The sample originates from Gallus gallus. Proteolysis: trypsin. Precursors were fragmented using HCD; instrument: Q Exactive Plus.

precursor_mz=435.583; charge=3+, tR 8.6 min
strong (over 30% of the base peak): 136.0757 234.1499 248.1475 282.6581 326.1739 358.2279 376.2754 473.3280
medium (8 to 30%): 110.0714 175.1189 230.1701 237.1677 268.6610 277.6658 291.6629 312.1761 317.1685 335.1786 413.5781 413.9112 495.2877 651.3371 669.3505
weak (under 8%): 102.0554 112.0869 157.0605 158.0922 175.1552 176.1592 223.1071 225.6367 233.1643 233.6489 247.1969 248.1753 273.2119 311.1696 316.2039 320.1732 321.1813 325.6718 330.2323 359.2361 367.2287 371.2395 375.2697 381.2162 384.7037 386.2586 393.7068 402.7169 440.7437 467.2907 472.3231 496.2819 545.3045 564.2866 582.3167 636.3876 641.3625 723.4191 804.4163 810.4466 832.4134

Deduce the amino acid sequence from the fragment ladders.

Neutral mass 1303.727 Da (precursor m/z 435.583, 3+).

The y-ion series, read from the C-terminus, with a start of 19.018 (water plus a proton):
y1 376.2754: +357.2576 = K(+229.16)
y2 473.3280: +97.0526 = P
y3 636.3876: +163.0596 = Y
y4 723.4191: +87.0315 = S
y5 810.4466: +87.0275 = S
Spacing between the final y ion and MH+: 494.29 = possibly H + Q, after taking off the terminal +229.16 (order not shown)

The b series goes from the N-terminus, and its starting value is a proton (1.007):
b1 358.2279: +357.2206 = Q with the terminal +229.16
b2 495.2877: +137.0598 = H
b3 582.3167: +87.0290 = S
b4 669.3505: +87.0338 = S
b5 832.4134: +163.0629 = Y
Delta (MH+ - H2O - last b): 454.31 = possibly K(+229.16) + P (order not shown)

Assigned peptide [TMT6plex]-QHSSYPK[TMT6plex], theoretical mass 1303.729 Da.

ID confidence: firm, 99%
Fragment matches: 376.2754 = y1; 473.3280 = y2; 237.1677 = y2²⁺; 636.3876 = y3; 723.4191 = y4; 810.4466 = y5; 358.2279 = b1; 495.2877 = b2; 248.1475 = b2²⁺; 582.3167 = b3; 291.6629 = b3²⁺; 669.3505 = b4; 335.1786 = b4²⁺; 832.4134 = b5; 282.6581 = b3-H2O²⁺; 651.3371 = b4-H2O; 326.1739 = b4-H2O²⁺; 330.2323 = a1; 467.2907 = a2; 804.4163 = a5; 110.0714 = imm. H; 136.0757 = imm. Y; 230.1701 = whole tag